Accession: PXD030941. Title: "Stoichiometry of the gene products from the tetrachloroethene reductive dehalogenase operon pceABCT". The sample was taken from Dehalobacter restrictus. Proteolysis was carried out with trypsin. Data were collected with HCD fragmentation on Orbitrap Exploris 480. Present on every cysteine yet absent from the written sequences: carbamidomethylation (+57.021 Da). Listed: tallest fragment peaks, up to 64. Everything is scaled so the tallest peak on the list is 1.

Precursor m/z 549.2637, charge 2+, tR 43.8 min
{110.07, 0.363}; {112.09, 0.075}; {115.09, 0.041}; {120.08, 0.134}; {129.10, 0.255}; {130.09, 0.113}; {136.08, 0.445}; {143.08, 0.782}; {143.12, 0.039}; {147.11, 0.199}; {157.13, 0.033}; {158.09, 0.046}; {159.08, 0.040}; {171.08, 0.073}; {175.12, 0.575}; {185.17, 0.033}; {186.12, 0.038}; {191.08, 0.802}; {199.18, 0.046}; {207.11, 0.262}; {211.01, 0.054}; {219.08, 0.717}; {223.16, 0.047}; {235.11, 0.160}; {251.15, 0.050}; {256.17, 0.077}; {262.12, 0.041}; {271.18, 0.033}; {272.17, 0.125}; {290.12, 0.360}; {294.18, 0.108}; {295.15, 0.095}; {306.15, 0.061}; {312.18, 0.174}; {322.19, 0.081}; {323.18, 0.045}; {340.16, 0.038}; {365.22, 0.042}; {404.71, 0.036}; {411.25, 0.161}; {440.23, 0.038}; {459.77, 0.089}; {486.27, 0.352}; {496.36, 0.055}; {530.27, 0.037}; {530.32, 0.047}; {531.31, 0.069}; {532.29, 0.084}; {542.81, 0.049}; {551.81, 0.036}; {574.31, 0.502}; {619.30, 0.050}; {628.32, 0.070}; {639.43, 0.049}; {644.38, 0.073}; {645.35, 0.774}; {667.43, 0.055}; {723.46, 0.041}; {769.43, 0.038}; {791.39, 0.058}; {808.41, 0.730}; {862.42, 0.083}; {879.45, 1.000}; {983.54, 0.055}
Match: SMAYAYVHR 99%
PTMs: none
Formula: C49H72N14O13S
Calculated mass: 1096.5124 Da
Mass error: +0.4 ppm
Intensity explained: 68%
Backbone bonds with an ion: 7 of 8
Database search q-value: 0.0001
Protein match: Large ribosomal subunit protein bL20 (rplT, A0A857DGT7)
Residues: 42-50
Observed mass: 1096.513 Da
Stretches of unproven order: S1-M2
Marked peaks: y1 +R = 175.12, y2 +H = 312.18, y3 +V = 411.25, y4 +Y = 574.31, y5 +A = 645.35, y5++ = 323.18, y6 +Y = 808.41, y6++ = 404.71, y7 +A = 879.45, y7++ = 440.23, b2 +SM = 219.08, b3 +A = 290.12, y1-NH3 = 158.09, y2-NH3 = 295.15, y5-NH3 = 628.32, y6-NH3 = 791.39, y7-NH3 = 862.42, a2 = 191.08, a3 = 262.12, AY-CO internal = 207.11, AY internal = 235.11, AYA internal = 306.15, Imm-H = 110.07, Imm-R-NH3 = 112.09, Imm-Y = 136.08